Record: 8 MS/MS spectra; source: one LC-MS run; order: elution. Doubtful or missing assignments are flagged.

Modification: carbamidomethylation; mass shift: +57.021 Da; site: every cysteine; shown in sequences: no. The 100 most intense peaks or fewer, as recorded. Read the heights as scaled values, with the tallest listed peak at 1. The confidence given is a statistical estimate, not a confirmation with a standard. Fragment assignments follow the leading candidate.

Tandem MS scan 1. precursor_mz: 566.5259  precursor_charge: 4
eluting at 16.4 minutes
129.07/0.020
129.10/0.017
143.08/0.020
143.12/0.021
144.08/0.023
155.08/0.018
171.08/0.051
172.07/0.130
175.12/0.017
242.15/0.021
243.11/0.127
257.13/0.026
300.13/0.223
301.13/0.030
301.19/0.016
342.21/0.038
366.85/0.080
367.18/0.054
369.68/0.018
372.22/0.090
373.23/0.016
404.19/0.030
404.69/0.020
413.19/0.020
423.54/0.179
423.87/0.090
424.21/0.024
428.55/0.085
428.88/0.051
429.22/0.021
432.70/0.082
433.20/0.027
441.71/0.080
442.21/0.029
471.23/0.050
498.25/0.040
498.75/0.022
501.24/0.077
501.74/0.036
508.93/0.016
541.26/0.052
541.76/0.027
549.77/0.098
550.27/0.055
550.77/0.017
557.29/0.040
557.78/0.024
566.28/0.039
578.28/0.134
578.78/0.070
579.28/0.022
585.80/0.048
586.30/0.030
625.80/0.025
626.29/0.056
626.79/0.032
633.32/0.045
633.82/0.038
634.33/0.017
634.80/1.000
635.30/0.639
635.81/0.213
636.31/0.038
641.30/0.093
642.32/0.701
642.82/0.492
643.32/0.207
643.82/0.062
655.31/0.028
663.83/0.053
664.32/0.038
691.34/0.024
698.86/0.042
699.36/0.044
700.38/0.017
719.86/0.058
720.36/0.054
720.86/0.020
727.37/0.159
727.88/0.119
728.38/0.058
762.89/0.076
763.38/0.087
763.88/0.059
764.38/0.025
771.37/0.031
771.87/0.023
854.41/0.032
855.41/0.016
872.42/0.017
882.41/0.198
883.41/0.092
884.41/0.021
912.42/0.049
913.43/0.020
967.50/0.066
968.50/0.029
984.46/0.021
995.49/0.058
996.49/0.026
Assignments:
175.12,y1 +R
501.24,y10^2+
549.77,y11^2+ +P
366.85,y11^3+
578.28,y12^2+ +G
634.80,y13^2+ +P(+15.99)
423.54,y13^3+
691.34,y14^2+ +L
719.86,y15^2+ +G
129.07,b2 +GA
471.23,b5 +RGE
641.30,b7 +P(+15.99)G
369.68,b8^2+ +P
882.41,b10 +SG
441.71,b10^2+
995.49,b11 +L
498.25,b11^2+
984.46,y10-17
541.26,y11-17^2+
625.80,y13-18^2+
626.29,y13-17^2+
404.19,b9-18^2+
432.70,b10-18^2+
854.41,a10
967.50,a11
143.08,internal-P(+15.99)G-28
155.08,internal-GP
171.08,internal-P(+15.99)G
367.18,y11^3+ isotope
404.69,b9-18^2+ isotope
423.87,y13^3+ isotope
424.21,y13^3+ 2nd isotope
433.20,b10-18^2+ isotope
442.21,b10^2+ isotope
498.75,b11^2+ isotope
501.74,y10^2+ isotope
541.76,y11-17^2+ isotope
550.27,y11^2+ isotope
550.77,y11^2+ 2nd isotope
578.78,y12^2+ isotope
579.28,y12^2+ 2nd isotope
626.79,y13-17^2+ isotope
635.30,y13^2+ isotope
635.81,y13^2+ 2nd isotope
636.31,y13^2+ 3rd isotope
720.36,y15^2+ isotope
720.86,y15^2+ 2nd isotope
883.41,b10 isotope
884.41,b10 2nd isotope
968.50,a11 isotope
996.49,b11 isotope
Suggested sequence: GARGEP(+15.99)GPSGLP(+15.99)GPP(+15.99)GERGGP(+15.99)GSR, 75% or something else, 25%

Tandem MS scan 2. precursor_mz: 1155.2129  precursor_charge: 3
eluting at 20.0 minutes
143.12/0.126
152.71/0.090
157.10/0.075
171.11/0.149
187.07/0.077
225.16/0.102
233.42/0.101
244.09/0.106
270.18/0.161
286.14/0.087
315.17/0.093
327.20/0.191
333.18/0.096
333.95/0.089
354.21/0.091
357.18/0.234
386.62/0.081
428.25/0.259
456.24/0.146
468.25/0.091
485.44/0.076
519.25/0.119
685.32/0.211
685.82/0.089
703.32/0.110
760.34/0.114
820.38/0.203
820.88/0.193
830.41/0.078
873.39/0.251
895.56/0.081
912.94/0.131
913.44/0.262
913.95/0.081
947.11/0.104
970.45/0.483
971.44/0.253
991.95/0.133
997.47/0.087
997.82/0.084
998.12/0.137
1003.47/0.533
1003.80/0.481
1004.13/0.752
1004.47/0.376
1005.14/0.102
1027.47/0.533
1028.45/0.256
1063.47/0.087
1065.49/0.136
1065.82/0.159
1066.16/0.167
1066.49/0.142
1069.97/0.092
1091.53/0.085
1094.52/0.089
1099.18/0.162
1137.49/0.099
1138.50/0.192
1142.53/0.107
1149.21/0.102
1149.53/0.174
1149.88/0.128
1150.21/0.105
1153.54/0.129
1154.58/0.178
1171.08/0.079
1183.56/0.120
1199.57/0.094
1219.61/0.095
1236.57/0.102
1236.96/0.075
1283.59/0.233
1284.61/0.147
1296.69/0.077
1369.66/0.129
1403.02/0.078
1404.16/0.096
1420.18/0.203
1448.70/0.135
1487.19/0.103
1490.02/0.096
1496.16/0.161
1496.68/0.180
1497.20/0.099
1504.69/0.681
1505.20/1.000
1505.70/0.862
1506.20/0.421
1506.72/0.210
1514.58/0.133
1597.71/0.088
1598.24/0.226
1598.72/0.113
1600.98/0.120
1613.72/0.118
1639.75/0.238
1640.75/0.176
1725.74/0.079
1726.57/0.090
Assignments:
333.18,y3 +EGK
703.32,y7
760.34,y8 +G
873.39,y9 +P(+15.99)
970.45,y10 +P
1027.47,y11 +G
1283.59,y14 +GAQ
1639.75,y18
820.38,y18^2+
1504.69,y33^2+
1597.71,y35^2+ +GE
1065.49,y35^3+
171.11,b2 +GL
270.18,b3 +V
327.20,b4 +G
456.24,b5 +E
912.94,b20^2+
315.17,y3-18
685.32,y7-18
1138.50,y12-17
1496.16,y33-17^2+
143.12,a2
428.25,a5
1149.21,precursor-18^3+
1149.53,precursor-17^3+
286.14,internal-VGE
357.18,internal-P(+15.99)GSV
820.88,y18^2+ isotope
913.44,b20^2+ isotope
1065.82,y35^3+ isotope
1505.20,y33^2+ isotope
1505.70,y33^2+ 2nd isotope
1506.20,y33^2+ 3rd isotope
1640.75,y18 isotope
Suggested sequence: GLVGEP(+15.99)GPAGSKGESGNKGEP(+15.99)GSVGAQGPP(+15.99)GPSGEEGK, 30% or something else, 70%

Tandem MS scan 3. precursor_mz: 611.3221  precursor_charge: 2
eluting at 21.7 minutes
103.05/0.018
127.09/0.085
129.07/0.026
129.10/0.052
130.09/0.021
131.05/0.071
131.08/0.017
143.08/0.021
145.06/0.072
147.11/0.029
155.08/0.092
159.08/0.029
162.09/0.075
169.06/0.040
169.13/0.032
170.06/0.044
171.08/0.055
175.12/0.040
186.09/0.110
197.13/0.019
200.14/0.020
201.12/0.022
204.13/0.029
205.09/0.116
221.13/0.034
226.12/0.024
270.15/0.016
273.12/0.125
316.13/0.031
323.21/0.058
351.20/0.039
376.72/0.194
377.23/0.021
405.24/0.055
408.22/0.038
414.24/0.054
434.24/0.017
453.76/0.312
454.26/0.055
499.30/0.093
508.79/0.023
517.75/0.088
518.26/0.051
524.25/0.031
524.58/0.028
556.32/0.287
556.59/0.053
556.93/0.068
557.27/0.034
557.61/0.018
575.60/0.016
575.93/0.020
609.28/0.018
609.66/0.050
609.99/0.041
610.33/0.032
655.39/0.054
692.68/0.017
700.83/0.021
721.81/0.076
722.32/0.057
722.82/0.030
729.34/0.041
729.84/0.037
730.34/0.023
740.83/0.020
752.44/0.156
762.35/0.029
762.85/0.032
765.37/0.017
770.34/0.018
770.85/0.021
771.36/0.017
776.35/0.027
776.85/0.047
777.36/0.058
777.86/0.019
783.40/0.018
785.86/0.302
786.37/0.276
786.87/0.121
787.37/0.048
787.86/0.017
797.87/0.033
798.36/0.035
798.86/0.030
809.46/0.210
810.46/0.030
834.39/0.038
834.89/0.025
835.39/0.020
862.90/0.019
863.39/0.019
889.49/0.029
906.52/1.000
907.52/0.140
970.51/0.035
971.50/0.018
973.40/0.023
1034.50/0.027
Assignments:
175.12,y1 +R
499.30,y5
556.32,y6 +G
655.39,y7 +V
752.44,y8 +P
376.72,y8^2+
809.46,y9 +G
405.24,y9^2+
906.52,y10 +P
453.76,y10^2+
131.05,b1 +(+43.01)-S
316.13,b3 +GQ
889.49,y10-17
170.06,b2-18
103.05,a1
127.09,internal-PG-28
129.07,internal-AG
155.08,internal-PG
169.13,internal-PV-28
186.09,internal-GQ
197.13,internal-PV
226.12,internal-QP
351.20,internal-PGPV
408.22,internal-PGPVG
377.23,y8^2+ isotope
454.26,y10^2+ isotope
907.52,y10 isotope
Suggested sequence: (+43.01)-SGQPGPVGPAGVR, 85% or something else, 15%
Calculated monoisotopic mass: 1220.6262 Da

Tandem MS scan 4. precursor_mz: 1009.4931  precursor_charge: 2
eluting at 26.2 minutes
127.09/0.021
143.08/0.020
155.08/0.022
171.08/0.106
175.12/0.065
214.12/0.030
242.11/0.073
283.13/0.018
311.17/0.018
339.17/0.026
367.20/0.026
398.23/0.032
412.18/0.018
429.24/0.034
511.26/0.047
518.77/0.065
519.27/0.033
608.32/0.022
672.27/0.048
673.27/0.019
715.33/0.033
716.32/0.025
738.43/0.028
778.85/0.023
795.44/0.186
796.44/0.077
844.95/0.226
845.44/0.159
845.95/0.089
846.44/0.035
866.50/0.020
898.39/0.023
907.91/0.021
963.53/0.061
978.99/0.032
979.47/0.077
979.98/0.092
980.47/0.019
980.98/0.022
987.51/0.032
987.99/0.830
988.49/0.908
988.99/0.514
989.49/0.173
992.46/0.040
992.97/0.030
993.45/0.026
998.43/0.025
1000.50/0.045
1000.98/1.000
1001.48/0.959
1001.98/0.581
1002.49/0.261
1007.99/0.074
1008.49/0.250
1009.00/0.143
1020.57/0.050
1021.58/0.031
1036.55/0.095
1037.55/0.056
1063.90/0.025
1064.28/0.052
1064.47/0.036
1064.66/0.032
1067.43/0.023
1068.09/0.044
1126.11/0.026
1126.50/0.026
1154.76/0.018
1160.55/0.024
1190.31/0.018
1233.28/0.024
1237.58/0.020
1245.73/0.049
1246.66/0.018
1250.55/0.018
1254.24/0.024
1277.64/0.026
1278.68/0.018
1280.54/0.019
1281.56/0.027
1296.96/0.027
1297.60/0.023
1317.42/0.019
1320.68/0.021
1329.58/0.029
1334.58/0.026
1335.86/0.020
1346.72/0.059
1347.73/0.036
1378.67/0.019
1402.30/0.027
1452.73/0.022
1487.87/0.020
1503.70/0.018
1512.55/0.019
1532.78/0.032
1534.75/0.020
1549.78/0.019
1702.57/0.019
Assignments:
175.12,y1 +R
738.43,y8
795.44,y9 +G
866.50,y10 +A
963.53,y11 +P
1020.57,y12 +G
1346.72,y16
1532.78,y18 +GE
844.95,y19^2+ +R
672.27,b6
998.43,b10
1280.54,b14
511.26,y6-17
1000.50,precursor-18^2+
1000.98,precursor-17^2+
673.27,b6 isotope
796.44,y9 isotope
845.44,y19^2+ isotope
845.95,y19^2+ 2nd isotope
1001.48,precursor-17^2+ isotope
1001.98,precursor-17^2+ 2nd isotope
1002.49,precursor-17^2+ 3rd isotope
1347.73,y16 isotope
Suggested sequence: (+43.01)-NGDRGETGPAGPAGPIGPAGAR, 40% or something else, 60%

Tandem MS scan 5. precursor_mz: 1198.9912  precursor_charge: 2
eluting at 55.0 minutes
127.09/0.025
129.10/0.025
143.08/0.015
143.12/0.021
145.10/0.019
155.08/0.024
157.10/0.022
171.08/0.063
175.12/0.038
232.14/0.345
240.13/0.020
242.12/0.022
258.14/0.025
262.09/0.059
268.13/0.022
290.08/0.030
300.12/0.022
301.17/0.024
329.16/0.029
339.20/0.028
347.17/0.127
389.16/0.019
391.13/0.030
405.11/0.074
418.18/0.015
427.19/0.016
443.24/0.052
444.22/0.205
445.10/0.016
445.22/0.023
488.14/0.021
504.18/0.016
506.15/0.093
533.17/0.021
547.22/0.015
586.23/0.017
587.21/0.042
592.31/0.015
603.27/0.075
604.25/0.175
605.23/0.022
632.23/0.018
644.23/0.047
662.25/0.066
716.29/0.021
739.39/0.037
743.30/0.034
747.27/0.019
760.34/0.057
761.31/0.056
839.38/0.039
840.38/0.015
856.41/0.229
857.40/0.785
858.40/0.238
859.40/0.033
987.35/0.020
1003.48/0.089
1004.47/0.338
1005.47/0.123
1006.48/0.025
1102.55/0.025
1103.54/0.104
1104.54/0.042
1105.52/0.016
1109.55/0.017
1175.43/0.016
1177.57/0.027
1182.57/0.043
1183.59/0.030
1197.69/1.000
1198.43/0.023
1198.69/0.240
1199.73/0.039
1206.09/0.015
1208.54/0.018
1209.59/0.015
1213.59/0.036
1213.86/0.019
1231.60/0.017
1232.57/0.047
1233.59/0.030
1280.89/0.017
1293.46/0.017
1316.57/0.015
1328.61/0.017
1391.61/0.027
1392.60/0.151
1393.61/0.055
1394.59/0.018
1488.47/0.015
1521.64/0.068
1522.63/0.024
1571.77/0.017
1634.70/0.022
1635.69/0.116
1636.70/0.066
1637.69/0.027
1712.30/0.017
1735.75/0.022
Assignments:
175.12,y1 +R
232.14,y2 +G
347.17,y3 +N(+0.98)
444.22,y4 +P
604.25,y5 +C
760.34,y7 +GV
857.40,y8 +P
1004.47,y9 +F
1103.54,y10 +V
1232.57,y11 +E
1392.60,y12 +C
1521.64,y13 +E
1635.69,y14 +N
157.10,b2 +GV
258.14,b3 +T
418.18,b4 +C
547.22,b5 +E
662.25,b6 +D
761.31,b7 +V
329.16,y3-18
427.19,y4-17
240.13,b3-18
644.23,b6-18
743.30,b7-18
129.10,a2
127.09,internal-PG-28
155.08,internal-PG
262.09,internal-TC
290.08,internal-CE
391.13,internal-TCE
405.11,internal-CED
504.18,internal-CEDV
506.15,internal-TCED
533.17,internal-NECE
445.22,y4 isotope
858.40,y8 isotope
859.40,y8 2nd isotope
1005.47,y9 isotope
1104.54,y10 isotope
1233.59,y11 isotope
1393.61,y12 isotope
1636.70,y14 isotope
1637.69,y14 2nd isotope
Suggested sequence: GVTCEDVNECEVFPGVCPN(+0.98)GR with an M+1 precursor, 85% or something else, 15%
Calculated monoisotopic mass: 2394.9879 Da

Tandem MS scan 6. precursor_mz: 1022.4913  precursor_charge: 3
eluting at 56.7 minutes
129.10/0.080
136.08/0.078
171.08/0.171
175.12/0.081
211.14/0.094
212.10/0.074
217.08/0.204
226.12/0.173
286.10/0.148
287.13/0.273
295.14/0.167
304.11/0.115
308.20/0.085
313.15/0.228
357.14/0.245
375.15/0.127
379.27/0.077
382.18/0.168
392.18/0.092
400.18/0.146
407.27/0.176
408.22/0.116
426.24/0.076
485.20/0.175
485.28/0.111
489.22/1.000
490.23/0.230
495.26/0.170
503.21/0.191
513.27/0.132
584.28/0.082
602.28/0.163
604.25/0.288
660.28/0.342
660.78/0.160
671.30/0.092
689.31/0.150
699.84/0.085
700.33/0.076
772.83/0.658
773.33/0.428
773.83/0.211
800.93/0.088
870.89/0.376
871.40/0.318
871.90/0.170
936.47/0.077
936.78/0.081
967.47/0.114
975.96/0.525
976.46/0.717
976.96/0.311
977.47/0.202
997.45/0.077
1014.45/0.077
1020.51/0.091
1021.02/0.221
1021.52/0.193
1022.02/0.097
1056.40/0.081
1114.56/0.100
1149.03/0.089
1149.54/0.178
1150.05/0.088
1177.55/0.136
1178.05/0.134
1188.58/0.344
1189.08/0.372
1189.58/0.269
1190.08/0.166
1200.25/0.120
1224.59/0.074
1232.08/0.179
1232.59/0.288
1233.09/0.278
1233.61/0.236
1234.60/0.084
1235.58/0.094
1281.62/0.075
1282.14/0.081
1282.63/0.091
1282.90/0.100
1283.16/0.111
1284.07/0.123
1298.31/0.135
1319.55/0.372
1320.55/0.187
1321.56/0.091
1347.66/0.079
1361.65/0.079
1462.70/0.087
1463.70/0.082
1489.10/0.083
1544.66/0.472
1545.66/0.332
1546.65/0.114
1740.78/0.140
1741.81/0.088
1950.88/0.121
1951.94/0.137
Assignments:
175.12,y1 +R
489.22,y4 +GPC
604.25,y5 +N(+0.98)
1319.55,y11
660.28,y11^2+
1544.66,y13 +PQ
772.83,y13^2+
1740.78,y15 +PV
870.89,y15^2+
975.96,y17^2+ +PL
1188.58,y21^2+
1232.08,y22^2+ +S
1281.62,y23^2+ +V
217.08,b2 +SE
304.11,b3 +S
375.15,b4 +A
503.21,b5 +Q
602.28,b6 +V
689.31,b7 +S
286.10,b3-18
357.14,b4-18
485.20,b5-18
671.30,b7-18
211.14,internal-IP
212.10,internal-PN
226.12,internal-PQ
287.13,internal-SAQ
295.14,internal-PNT-18
308.20,internal-PLP
313.15,internal-PNT
400.18,internal-SPNT
407.27,internal-PLPV
426.24,internal-PNTI
490.23,y4 isotope
660.78,y11^2+ isotope
773.33,y13^2+ isotope
773.83,y13^2+ 2nd isotope
871.40,y15^2+ isotope
871.90,y15^2+ 2nd isotope
976.46,y17^2+ isotope
976.96,y17^2+ 2nd isotope
977.47,y17^2+ 3rd isotope
1189.08,y21^2+ isotope
1189.58,y21^2+ 2nd isotope
1190.08,y21^2+ 3rd isotope
1232.59,y22^2+ isotope
1233.09,y22^2+ 2nd isotope
1233.61,y22^2+ 3rd isotope
1320.55,y11 isotope
1545.66,y13 isotope
Suggested sequence: SESAQVSPNTIPLPVPQPNTCKDN(+0.98)GPCR with an M+1 precursor, 90%
Calculated monoisotopic mass: 3063.4390 Da

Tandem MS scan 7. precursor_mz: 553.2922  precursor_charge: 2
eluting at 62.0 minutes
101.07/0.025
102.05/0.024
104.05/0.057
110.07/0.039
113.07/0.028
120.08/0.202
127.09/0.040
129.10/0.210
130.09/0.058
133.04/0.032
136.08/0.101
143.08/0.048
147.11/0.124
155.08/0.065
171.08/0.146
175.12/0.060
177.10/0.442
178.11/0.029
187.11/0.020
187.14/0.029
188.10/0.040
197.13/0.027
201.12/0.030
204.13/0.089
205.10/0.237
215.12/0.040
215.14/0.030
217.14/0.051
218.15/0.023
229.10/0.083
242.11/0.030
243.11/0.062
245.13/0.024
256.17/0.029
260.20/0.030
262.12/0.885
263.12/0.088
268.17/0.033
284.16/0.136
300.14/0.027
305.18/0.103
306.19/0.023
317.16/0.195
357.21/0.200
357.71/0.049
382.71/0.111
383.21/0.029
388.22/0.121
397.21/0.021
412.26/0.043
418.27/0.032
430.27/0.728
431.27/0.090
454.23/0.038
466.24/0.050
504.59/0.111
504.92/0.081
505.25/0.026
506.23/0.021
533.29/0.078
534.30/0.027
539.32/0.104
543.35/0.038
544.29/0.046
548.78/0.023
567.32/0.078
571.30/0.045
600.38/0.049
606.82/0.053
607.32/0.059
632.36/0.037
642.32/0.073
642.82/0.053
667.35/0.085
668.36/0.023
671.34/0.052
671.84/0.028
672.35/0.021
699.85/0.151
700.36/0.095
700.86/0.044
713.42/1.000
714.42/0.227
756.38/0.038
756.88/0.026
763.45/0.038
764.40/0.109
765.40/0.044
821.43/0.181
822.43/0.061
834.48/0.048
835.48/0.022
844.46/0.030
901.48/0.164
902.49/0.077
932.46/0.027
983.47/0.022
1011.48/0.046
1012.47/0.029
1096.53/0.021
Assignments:
147.11,y1 +K
260.20,y2 +L
430.27,y4 +P(+15.99)G
543.35,y5 +L
600.38,y6 +G
713.42,y7 +P(+15.99)
357.21,y7^2+
844.46,y8 +M
901.48,y9 +G
205.10,b2 +GF
262.12,b3 +G
129.10,y1-18
130.09,y1-17
412.26,y4-18
177.10,a2
544.29,precursor-18^2+
143.08,internal-P(+15.99)G-28
171.08,internal-P(+15.99)G
284.16,internal-P(+15.99)GL
454.23,internal-P(+15.99)GLP(+15.99)G
567.32,internal-P(+15.99)GLP(+15.99)GL
104.05,Imm-M
120.08,Imm-F
178.11,a2 isotope
263.12,b3 isotope
357.71,y7^2+ isotope
431.27,y4 isotope
714.42,y7 isotope
902.49,y9 isotope
Suggested sequence: GFGMP(+15.99)GLP(+15.99)GLK, 90%
Calculated monoisotopic mass: 1104.5638 Da

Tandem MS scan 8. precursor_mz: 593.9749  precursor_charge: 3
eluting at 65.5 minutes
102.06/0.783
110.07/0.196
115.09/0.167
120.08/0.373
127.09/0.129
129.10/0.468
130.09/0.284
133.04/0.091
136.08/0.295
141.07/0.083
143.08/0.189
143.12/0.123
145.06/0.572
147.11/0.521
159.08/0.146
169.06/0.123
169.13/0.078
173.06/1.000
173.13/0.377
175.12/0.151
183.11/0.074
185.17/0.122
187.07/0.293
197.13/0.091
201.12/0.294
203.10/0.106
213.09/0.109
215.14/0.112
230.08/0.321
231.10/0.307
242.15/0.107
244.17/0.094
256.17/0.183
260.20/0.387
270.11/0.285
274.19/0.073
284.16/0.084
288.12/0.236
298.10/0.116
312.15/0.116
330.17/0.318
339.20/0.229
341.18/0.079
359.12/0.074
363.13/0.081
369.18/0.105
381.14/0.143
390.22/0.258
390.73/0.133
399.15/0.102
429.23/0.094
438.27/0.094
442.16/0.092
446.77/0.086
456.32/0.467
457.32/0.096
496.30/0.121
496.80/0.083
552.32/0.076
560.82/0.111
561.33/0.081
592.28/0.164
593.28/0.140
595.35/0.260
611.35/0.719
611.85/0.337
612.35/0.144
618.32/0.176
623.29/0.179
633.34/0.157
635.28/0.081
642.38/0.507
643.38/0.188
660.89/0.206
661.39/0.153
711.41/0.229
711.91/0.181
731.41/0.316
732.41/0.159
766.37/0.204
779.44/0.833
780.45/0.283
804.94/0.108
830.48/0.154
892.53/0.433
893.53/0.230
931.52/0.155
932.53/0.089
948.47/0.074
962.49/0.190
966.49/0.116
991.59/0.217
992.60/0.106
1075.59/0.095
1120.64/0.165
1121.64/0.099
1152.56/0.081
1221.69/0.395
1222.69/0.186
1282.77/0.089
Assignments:
147.11,y1 +K
260.20,y2 +I
456.32,y4 +PV
642.38,y6 +GE
779.44,y7 +H
390.22,y7^2+
892.53,y8 +I
446.77,y8^2+
991.59,y9 +V
496.30,y9^2+
1120.64,y10 +E
560.82,y10^2+
1221.69,y11 +T
611.35,y11^2+
660.89,y12^2+ +V
711.41,y13^2+ +T
173.06,b1 +(+43.01)-E
230.08,b2 +G
359.12,b3 +E
129.10,y1-18
130.09,y1-17
442.16,b4-18
145.06,a1
159.08,internal-GE-28
169.06,internal-GE-18
169.13,internal-PV-28
173.13,internal-TV-28
183.11,internal-TV-18
187.07,internal-GE
197.13,internal-PV
201.12,internal-TV
203.10,internal-ET-28
213.09,internal-ET-18
231.10,internal-ET
270.11,internal-GET-18
288.12,internal-GET
312.15,internal-ETV-18
330.17,internal-ETV
429.23,internal-VTEV
102.06,Imm-E
110.07,Imm-H
390.73,y7^2+ isotope
457.32,y4 isotope
496.80,y9^2+ isotope
561.33,y10^2+ isotope
611.85,y11^2+ isotope
612.35,y11^2+ 2nd isotope
643.38,y6 isotope
661.39,y12^2+ isotope
711.91,y13^2+ isotope
780.45,y7 isotope
893.53,y8 isotope
992.60,y9 isotope
1121.64,y10 isotope
1222.69,y11 isotope
Suggested sequence: (+43.01)-EGETVTEVIHGEPVIK, 90%
Calculated monoisotopic mass: 1778.9050 Da

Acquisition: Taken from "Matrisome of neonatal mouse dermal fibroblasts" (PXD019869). The sample under study is from Mus musculus. Experimental condition: material: extracellular matrix deposited by neonatal dermal fibroblasts; genotype: wild type; extract: decellularized matrix, urea solubilized, deglycosylated, Lys-C/trypsin digest. The digest was prepared with trypsin. Tandem mass spectra were obtained on LTQ Orbitrap Velos.